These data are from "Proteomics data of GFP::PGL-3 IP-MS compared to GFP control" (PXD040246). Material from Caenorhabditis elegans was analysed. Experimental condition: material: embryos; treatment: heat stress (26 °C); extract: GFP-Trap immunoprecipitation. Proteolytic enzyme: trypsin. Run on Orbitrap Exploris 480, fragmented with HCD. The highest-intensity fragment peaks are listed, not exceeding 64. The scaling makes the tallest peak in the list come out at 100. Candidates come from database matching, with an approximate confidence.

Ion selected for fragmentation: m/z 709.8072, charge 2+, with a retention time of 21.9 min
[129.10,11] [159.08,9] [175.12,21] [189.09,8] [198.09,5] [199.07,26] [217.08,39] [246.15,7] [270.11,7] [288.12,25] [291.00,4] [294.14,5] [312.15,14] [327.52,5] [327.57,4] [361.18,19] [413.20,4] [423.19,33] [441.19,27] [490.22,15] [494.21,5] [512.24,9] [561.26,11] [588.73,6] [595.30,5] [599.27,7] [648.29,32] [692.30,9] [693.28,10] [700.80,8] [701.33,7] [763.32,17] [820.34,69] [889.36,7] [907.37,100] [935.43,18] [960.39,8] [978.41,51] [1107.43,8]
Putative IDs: {"(-17.03)-QLSEASGDSAEGER": "high"}
Precursor mass error: +2.9 ppm
Bond coverage: 10 of 13
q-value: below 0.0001
Order taken from the database: Q1-S3, G12-E13
Labelled peaks: y1 175.12; y3 361.18; y4 490.22; y5 561.26; y6 648.29; y7 763.32; y8 820.34; y9 907.37; y10 978.41; b3 312.15; b4 441.19; b5 512.24; b6 599.27; y9-18 889.36; y10-18 960.39; y12-18^2 588.73; b3-18 294.14; b4-18 423.19; precursor-18^2 700.80; int. AS 159.08; int. SE-28 189.09; int. SE-18 199.07; int. SE 217.08; int. SEA-18 270.11; int. SEA 288.12